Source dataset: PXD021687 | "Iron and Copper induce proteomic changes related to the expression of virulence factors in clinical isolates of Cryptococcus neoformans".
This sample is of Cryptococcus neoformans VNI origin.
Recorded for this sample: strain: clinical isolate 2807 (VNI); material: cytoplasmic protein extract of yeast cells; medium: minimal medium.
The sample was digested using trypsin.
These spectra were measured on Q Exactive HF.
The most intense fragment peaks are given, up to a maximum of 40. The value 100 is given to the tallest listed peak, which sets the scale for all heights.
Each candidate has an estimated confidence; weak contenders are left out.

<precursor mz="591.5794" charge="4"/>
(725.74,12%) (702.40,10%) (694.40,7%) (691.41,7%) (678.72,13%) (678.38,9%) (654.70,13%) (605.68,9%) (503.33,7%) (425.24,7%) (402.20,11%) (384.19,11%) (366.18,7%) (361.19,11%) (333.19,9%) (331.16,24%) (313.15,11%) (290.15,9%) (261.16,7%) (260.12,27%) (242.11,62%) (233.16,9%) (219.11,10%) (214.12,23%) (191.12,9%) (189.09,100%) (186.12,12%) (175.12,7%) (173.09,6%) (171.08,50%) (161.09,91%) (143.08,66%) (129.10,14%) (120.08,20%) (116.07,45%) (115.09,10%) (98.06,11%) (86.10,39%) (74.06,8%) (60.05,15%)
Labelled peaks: 60.05 (a1), 74.06 (imm T), 86.10 (imm L/I), 115.09 (internal AA-CO), 120.08 (imm F), 143.08 (internal AA), 161.09 (a2), 171.08 (b2-H2O), 173.09 (internal TA), 175.12 (y1), 186.12 (internal GK), 189.09 (b2), 191.12 (internal AF-CO), 214.12 (internal AAA), 219.11 (internal AF), 233.16 (internal FL-CO), 242.11 (b3-H2O), 260.12 (b3), 261.16 (internal FL), 290.15 (internal AAF), 313.15 (b4-H2O), 331.16 (b4), 361.19 (internal AAAF), 384.19 (b5-H2O), 402.20 (b5), 425.24 (y8^2), 503.33 (y4), 605.68 (y17^3), 654.70 (y18^3), 678.38 (y19^3), 678.72 (y19^3 M+1), 691.41 (y6), 694.40 (y13^2), 725.74 (y21^3)
Sequence: STAAAFLEGKPNITLASSTISKR
Reliability: 0.90
Modifications: none
Elemental formula: C103H175N29O34
Monoisotopic mass: 2362.2856 Da
Share of listed intensity explained: 88%
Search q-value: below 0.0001
Species: Cryptococcus neoformans
Neutral mass: 2362.288 Da